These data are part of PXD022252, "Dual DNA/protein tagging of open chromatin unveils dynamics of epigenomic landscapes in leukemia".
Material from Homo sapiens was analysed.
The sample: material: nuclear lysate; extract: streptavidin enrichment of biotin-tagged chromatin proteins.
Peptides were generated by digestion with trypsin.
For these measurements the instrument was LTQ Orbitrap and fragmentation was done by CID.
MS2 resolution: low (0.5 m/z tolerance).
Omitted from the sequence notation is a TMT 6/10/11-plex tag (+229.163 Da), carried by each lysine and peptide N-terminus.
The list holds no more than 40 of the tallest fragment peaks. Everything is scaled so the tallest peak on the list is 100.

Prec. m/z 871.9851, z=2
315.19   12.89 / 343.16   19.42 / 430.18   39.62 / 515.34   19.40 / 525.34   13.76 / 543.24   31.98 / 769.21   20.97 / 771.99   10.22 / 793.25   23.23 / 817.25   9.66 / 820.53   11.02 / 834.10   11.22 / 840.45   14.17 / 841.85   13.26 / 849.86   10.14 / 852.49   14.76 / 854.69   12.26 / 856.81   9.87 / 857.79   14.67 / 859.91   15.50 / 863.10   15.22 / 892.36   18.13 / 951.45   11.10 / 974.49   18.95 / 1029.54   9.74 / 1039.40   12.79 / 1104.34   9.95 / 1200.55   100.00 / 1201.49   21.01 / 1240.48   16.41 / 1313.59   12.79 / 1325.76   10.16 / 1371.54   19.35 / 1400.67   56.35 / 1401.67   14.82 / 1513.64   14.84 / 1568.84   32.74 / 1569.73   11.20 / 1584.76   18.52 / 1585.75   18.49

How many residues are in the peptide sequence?
Length: 13 residues.

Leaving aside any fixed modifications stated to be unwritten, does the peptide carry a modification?
No, none to report.

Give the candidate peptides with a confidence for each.
1) ISLPEAMQLLQDR (near certain)

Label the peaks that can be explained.
315.19 a1; 343.16 b1; 430.18 b2; 515.34 a3; 525.34 b3-H2O; 543.24 b3; 840.45 b6; 863.10 parent-H2O^2; 974.49 y8; 1200.55 y10; 1201.49 y10 13C; 1313.59 y11; 1325.76 b10; 1400.67 y12; 1401.67 y12 13C; 1568.84 b12; 1569.73 b12 13C

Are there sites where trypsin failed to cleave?
None present.

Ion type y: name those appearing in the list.
y8, y10, y11 and y12.

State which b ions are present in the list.
b1, b2, b3, b6, b10 and b12.